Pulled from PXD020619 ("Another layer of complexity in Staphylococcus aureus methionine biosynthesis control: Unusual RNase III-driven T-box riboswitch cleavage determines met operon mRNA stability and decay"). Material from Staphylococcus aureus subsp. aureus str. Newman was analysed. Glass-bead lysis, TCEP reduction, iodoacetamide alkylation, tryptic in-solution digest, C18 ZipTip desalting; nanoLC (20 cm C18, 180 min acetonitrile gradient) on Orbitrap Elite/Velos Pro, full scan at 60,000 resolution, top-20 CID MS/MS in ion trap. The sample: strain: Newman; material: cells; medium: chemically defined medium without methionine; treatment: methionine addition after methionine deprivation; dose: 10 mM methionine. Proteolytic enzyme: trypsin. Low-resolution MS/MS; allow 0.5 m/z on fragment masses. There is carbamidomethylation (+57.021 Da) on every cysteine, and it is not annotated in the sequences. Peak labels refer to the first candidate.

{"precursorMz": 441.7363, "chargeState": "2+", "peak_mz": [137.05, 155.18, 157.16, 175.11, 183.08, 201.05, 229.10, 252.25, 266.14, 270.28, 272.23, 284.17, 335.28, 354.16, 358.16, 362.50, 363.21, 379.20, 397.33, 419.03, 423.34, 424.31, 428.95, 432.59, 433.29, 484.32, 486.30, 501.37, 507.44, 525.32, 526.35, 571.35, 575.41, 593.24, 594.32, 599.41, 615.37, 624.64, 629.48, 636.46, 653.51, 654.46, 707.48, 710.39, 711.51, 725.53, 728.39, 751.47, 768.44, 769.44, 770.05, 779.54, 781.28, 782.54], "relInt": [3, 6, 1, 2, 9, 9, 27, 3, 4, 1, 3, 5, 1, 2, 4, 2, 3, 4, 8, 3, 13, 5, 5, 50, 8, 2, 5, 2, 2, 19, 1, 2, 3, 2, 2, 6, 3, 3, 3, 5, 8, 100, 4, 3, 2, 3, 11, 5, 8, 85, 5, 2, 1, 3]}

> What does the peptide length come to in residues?
Length: 7 residues.

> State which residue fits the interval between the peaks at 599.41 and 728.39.
A gap of 128.98 fits glutamate (E), residue mass 129.04.

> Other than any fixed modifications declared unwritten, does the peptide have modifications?
Yes. On the peptide: a heavy SILAC label on K7.

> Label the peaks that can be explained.
155.18 [y1 +K(+8.01)], 284.17 [y2 +E], 397.33 [y3 +I], 525.32 [y4 +Q], 654.46 [y5 +E], 769.44 [y6 +D], 229.10 [b2 +ID], 358.16 [b3 +E], 486.30 [b4 +Q], 599.41 [b5 +I], 728.39 [b6 +E], 266.14 [y2-H2O], 379.20 [y3-H2O], 507.44 [y4-H2O], 636.46 [y5-H2O], 751.47 [y6-H2O], 710.39 [b6-H2O], 201.05 [a2], 432.59 [parent-H2O 2+], 526.35 [y4 isotope]

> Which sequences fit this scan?
IDEQIEK(+8.01), secure, 99%